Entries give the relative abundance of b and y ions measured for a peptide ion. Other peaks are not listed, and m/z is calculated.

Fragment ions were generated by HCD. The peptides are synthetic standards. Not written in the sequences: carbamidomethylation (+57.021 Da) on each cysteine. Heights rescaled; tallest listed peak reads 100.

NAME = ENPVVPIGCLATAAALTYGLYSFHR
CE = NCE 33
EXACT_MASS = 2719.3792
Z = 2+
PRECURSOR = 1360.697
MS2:
244.093 100 b2; 440.214 93 b4; 341.146 54 b3; 1327.679 30 y11; 1398.716 30 y12
1143.558 29 y9; 1641.838 28 y15; 539.282 26 b5; 1042.510 25 y8; 175.119 23 y1
879.447 22 y7; 1570.801 17 y14

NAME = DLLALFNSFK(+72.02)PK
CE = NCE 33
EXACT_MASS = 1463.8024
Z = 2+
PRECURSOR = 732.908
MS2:
229.118 100 b2; 342.202 80 b3; 939.493 73 y7; 1123.615 54 y9; 244.166 53 y2
1052.578 53 y8; 413.239 46 b4; 792.425 39 y6; 444.282 33 y3; 678.382 17 y5
147.113 10 y1; 1236.699 8 y10; 591.350 7 y4; 526.324 6 b5; 673.392 2 b6

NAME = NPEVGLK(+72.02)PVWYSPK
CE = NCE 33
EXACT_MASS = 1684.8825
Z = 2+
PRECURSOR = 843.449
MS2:
212.103 100 b2; 341.146 79 b3; 876.461 70 y7; 244.166 42 y2; 331.198 37 y3
494.261 32 y4; 680.340 25 y5; 1246.683 23 y10; 1076.578 18 y8; 147.113 12 y1
440.214 11 b4; 610.320 10 b6; 1345.751 8 y11; 810.436 8 b7; 497.235 8 b5
1189.662 5 y9; 538.792 3 y8^2

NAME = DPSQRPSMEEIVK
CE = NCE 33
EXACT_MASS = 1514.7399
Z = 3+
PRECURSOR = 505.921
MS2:
652.337 100 y11^2; 147.113 77 y1; 246.181 29 y2; 608.821 26 y10^2; 617.350 25 y5
213.087 19 b2; 544.792 11 y9^2; 488.308 11 y4; 700.864 10 y12^2; 359.265 6 y3
300.119 6 b3; 835.423 6 y7; 932.476 5 y8; 748.391 5 y6; 579.248 3 b10^2

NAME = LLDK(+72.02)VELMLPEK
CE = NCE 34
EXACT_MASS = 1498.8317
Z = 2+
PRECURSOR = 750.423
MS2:
373.208 100 y3; 147.113 27 y1; 859.459 25 y7; 486.292 24 y4; 958.528 19 y8
1273.671 17 y10; 227.175 15 b2; 342.202 15 b3; 730.417 10 y6; 542.318 10 b4
1158.644 9 y9; 617.333 7 y5; 770.429 7 b6; 276.155 6 y2

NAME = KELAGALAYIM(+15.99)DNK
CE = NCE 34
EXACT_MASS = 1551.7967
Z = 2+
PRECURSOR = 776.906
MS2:
147.113 100 y1; 371.229 52 b3; 442.266 47 b4; 570.325 45 b6; 258.145 44 b2
683.409 29 b7; 754.446 26 b8; 499.287 17 b5

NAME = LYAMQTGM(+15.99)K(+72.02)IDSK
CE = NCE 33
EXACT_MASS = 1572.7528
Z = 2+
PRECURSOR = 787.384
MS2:
277.155 100 b2; 348.192 91 b3; 967.477 59 y8; 1297.613 52 y11; 234.145 41 y2
866.429 39 y7; 349.172 32 y3; 1095.535 30 y9; 462.256 24 y4; 1226.576 23 y10
147.113 19 y1; 662.372 18 y5; 809.407 10 y6; 649.310 7 y11^2

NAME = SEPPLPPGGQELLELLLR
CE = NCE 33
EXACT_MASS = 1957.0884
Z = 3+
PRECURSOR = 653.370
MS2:
717.919 100 y13^2; 756.498 74 y6; 643.414 73 y5; 175.119 49 y1; 869.582 36 y7
514.371 36 y4; 217.082 32 b2; 669.393 22 y12^2; 288.203 21 y2; 401.287 19 y3
871.514 18 y16^2; 1337.779 16 y12; 998.624 15 y8; 524.271 11 b5; 411.187 10 b4
1240.726 9 y11; 1089.521 8 b11

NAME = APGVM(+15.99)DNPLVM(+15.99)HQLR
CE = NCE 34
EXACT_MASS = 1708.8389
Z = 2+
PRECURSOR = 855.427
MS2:
175.119 100 y1; 587.249 31 b6; 700.356 29 y5; 288.203 25 y2; 226.119 25 b3
1009.561 22 y8; 799.424 15 y6; 768.371 14 b14^2; 325.187 11 b4